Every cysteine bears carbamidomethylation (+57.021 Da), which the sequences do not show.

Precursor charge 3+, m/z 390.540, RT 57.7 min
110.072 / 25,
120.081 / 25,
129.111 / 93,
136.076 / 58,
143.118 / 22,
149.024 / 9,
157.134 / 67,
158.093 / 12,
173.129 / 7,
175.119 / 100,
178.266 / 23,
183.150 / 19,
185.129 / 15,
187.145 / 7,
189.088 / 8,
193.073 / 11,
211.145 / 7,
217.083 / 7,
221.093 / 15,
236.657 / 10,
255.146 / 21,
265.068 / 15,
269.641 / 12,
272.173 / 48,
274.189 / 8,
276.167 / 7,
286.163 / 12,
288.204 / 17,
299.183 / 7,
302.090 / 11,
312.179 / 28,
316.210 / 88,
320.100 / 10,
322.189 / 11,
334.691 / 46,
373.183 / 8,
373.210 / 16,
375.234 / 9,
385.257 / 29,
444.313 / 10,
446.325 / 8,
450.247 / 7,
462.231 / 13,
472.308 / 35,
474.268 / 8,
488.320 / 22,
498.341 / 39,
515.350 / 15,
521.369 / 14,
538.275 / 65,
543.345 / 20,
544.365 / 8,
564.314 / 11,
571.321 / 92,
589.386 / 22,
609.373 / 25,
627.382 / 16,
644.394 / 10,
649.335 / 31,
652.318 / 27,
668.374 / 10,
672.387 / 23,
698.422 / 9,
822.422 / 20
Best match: AIYGLNPEHR
P(correct): 0.99
Modifications: none; Molecular formula: C52H80N16O15; Calculated mass: 1168.5989 Da; Explained intensity: 29%; Bonds covered: 6 of 9; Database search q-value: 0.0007; Source protein: Antibiotic resistance permease protein (RHE_CH02766, Q2K6K1); Residues: 337-346; Taxon: Rhizobium etli; Precursor neutral mass: 1168.598 Da; Order taken from the database: A1-I2, G4-L5, P7-E8
Identified fragments: 175.12 y1, 157.13 a2, 538.28 y4, 136.08 imm Y, 312.18 y2, 652.32 y5, 110.07 imm H, 822.42 y7, 185.13 b2, 269.64 y4^2, 158.09 y1-NH3

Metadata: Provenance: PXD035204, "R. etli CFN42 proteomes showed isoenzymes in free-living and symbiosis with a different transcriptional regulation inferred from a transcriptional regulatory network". The sample was taken from Rhizobium etli CFN 42. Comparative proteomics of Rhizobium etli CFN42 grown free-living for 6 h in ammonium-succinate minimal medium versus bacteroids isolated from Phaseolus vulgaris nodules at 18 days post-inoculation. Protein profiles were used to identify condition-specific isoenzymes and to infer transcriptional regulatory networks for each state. The sample: strain: CFN42; material: free-living cells; setting: free-living culture; time: 6 h growth; medium: minimal medium with ammonium chloride and succinate. Peptides were generated by digestion with trypsin. These are HCD spectra acquired on LTQ.